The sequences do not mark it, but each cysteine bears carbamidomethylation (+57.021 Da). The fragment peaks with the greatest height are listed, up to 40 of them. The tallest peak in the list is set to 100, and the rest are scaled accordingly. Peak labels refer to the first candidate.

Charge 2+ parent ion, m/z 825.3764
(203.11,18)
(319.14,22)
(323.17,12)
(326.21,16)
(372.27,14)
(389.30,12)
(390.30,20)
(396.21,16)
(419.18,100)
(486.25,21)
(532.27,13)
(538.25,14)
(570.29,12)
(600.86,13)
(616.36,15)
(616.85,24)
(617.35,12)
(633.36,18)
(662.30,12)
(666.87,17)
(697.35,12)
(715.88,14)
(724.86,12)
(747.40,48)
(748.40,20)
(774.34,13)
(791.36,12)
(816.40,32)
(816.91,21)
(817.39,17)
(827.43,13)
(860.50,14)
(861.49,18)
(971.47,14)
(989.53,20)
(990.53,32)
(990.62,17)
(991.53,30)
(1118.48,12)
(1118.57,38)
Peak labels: 419.18: b4, 747.40: y6, 1118.57: y9, 816.40: precursor-H2O^2, 486.25: y4-H2O or y8-H2O^2, 989.53: y8, 748.40: y6 isotope, 633.36: y5, 203.11: b2, 666.87: y11^2, 616.36: y5-NH3 or y10^2, 860.50: y7, 971.47: y8-H2O, 372.27: y3-NH3, 532.27: b5, 389.30: y3
Proposed sequence: SDDTLEEINEDNKK [0.99]
Modifications: none; Molecular formula: C66H108N18O31; Theoretical neutral mass: 1648.7428 Da; Mass error: -2.8 ppm; Matched intensity: 51%; Cleavages seen: 9 of 13; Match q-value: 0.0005; From protein: Calcium-transporting ATPase 2 (PMC1, P38929); Location: 659-672; Species: Saccharomyces cerevisiae; Measured neutral mass: 1648.738 Da; Order not shown by the fragments: S1-D2, E10-D11, N12-K14

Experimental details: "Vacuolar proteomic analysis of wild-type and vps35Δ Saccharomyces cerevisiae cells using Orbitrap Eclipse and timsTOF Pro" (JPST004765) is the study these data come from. Species sampled: Saccharomyces cerevisiae. Sample conditions: strain: BY4741; material: isolated vacuoles; genotype: vps35 deletion; time: stationary phase. Digestion was done with trypsin. Fragment m/z values are accurate only to about 0.5.